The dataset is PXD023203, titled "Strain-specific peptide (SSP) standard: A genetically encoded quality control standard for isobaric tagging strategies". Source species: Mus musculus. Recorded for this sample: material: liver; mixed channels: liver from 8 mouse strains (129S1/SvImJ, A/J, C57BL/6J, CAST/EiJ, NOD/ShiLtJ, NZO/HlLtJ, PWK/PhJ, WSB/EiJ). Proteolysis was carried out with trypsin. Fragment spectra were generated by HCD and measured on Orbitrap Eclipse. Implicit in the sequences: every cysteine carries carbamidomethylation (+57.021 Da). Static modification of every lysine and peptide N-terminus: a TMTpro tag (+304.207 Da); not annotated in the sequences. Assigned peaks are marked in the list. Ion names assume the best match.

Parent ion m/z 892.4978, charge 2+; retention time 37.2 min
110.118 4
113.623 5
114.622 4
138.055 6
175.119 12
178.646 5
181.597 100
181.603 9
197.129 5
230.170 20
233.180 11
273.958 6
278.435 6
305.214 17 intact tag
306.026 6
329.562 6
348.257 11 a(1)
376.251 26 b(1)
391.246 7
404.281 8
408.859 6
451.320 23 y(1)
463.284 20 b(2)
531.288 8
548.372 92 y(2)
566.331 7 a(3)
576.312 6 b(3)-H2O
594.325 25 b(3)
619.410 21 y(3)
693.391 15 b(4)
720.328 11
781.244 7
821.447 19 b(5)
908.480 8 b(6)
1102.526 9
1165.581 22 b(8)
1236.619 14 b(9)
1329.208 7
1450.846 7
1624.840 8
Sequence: ASMVQSQEAPK
Estimated confidence: 99%
Molecular formula: C64[13C]14H132N16[15N]4O24S; Cleavages seen: 9 of 10; Protein match: Ribosome-binding protein 1 (Rrbp1, Q99PL5); Position in protein: 813-823; Taxon: Mus musculus; Observed mass: 1782.981 Da; Order not shown by the fragments: Q7-E8